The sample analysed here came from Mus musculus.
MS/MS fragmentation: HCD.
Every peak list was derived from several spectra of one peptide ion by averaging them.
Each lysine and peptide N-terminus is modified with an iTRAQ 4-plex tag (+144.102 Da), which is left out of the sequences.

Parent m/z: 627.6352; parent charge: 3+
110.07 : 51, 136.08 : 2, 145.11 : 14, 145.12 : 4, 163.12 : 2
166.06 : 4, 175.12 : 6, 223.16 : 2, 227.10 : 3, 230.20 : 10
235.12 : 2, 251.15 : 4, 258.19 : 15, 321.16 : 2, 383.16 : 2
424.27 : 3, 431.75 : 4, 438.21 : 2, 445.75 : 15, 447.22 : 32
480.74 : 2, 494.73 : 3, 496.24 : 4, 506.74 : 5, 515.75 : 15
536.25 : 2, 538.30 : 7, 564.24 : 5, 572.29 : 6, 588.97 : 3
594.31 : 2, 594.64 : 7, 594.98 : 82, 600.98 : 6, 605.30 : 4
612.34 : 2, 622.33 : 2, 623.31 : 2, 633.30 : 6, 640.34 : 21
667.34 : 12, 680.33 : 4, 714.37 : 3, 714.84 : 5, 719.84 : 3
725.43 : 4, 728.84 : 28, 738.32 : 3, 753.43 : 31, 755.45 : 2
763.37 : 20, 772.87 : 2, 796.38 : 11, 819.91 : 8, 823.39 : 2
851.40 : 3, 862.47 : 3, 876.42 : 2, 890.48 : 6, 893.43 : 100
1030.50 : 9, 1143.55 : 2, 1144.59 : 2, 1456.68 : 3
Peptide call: LPS[+79.9663]SEIHPEESLYR (probable); LPSS[+79.9663]EIHPEESLYR (outside chance)
Too few site-determining ions to place the modification firmly.
Formula: C77[13C]3H126N20[15N]O29P | Theoretical neutral mass: 1879.8839 Da | Explained intensity: 77% | Residues the ladder does not order: P2-S3, S4-E5, S11-Y13
Annotated peaks (top candidate):
y1 +R 175.12
y4 +SLY 538.30
y5 +E 667.34
y6 +E 796.38
y7 +P 893.43
y7++ 447.22
y8 +H 1030.50
y8++ 515.75
y9++ +I 572.29
y11++ +SE 680.33
b1 +L 258.19
b5 738.32
b6 +I 851.40
b7++ +H 494.73
y2-NH3 321.16
y7-NH3 876.42
y7-H2O++ 438.21
y8-H2O++ 506.74
y12-H3PO4++ 714.84
b3-H3PO4 424.27
b5-H3PO4 640.34
b6-H3PO4 753.43
b7-H3PO4 890.48
b7-H3PO4++ 445.75
b10-H3PO4++ 623.31
a1 230.20
parent-H3PO4+++ 594.98
int IH-CO 223.16
int PE 227.10
int HP 235.12
int IH 251.15
immonium H 110.07
immonium Y 136.08
whole tag 145.11